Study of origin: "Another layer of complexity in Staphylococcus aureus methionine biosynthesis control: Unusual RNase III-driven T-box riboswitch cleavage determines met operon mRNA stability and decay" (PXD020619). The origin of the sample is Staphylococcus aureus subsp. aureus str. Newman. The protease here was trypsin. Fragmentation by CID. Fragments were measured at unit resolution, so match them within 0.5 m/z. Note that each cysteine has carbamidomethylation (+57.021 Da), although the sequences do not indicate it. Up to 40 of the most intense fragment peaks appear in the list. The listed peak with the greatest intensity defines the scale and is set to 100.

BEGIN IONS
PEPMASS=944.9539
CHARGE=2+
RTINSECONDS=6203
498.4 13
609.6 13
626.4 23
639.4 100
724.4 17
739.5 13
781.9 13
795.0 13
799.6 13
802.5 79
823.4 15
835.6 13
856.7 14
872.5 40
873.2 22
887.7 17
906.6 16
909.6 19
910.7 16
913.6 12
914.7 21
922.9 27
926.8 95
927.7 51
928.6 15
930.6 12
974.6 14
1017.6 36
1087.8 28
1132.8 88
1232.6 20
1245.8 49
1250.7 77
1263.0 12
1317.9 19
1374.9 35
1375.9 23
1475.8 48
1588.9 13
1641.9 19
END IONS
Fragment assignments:
- 639.4: y5
- 802.5: y6
- 930.6: y7
- 1017.6: y8
- 1132.8: y9
- 1245.8: y10
- 1374.9: y11
- 1475.8: y12
- 1588.9: y13
- 795.0: y13++
- 872.5: b8
- 1087.8: b10
- 1250.7: b11
- 1641.9: b14
- 913.6: y7-NH3
- 835.6: y14-H2O++
- 498.4: b5-NH3
- 626.4: b6-H2O
- 739.5: b7-H2O
- 1375.9: y11 iso1
Best match: SNVLTEIDSQYPYMTK
Chance of being right: 0.99
Molecular formula: C83H129N19O29S; Calculated monoisotopic mass: 1887.8924 Da; Intensity explained: 62%; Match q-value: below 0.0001; Neutral mass: 1887.893 Da; Stretches of unproven order: S1-V3, P12-M14, T15-K16